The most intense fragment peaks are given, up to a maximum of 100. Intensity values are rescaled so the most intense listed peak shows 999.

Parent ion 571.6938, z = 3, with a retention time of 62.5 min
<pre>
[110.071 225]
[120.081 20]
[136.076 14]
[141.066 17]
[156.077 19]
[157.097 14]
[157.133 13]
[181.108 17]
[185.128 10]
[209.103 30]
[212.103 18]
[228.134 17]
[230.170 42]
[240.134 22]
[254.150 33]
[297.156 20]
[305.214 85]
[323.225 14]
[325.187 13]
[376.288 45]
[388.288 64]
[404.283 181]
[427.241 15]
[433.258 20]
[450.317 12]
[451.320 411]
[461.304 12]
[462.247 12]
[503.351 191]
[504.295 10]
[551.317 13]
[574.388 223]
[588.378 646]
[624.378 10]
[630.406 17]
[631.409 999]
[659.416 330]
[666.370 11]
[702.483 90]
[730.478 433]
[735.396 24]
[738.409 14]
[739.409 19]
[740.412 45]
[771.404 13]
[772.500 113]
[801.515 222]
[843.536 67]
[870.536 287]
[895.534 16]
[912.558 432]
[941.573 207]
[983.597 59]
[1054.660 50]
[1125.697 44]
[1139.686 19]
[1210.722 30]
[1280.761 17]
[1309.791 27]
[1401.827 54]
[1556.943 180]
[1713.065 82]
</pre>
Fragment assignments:
451.320 → y1
588.378 → y2
659.416 → y3
772.500 → y4
843.536 → y5
912.558 → y6
983.597 → y7
1139.686 → y9
1210.722 → y10
1309.791 → y11
404.283 → b1
503.351 → b2
574.388 → b3
631.409 → b4
730.478 → b5
801.515 → b6
870.536 → b7
941.573 → b8
1054.660 → b9
1125.697 → b10
895.534 → y6-NH3
376.288 → a1
702.483 → a5
1713.065 → precursor
141.066 → int AS[Dehydrated]
157.097 → int GV
157.133 → int AL-CO
181.108 → int AH-CO
185.128 → int AL
209.103 → int AH
212.103 → int AS[Dehydrated]A
228.134 → int VAG
240.134 → int VAS[Dehydrated]
254.150 → int S[Dehydrated]AL
297.156 → int GVAS[Dehydrated]
325.187 → int AS[Dehydrated]AL
110.071 → immonium H
305.214 → intact tag
Best hit: [TMTpro]-VVAGVAS[Dehydrated]ALAHK[TMTpro]
P(correct): 0.90
Other contenders: none close
Modified residues: a TMTpro tag on the N-terminus, dehydration on S7 and a TMTpro tag on K12; Molecular formula: C66[13C]14H135N17[15N]4O19; Calculated monoisotopic mass: 1712.0594 Da; Precursor mass error: +0.1 ppm; Backbone bonds with an ion: 11 of 11; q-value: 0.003

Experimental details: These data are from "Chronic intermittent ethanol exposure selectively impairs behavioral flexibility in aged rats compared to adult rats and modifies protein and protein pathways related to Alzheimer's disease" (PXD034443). Organism(s): Rattus norvegicus. Sample details: material: hippocampus; time: young adult (8 weeks old at start); tmt mix: ethanol gavage and water gavage rats; fraction: 20. Protease: trypsin. The mass spectrometer was Q Exactive HF.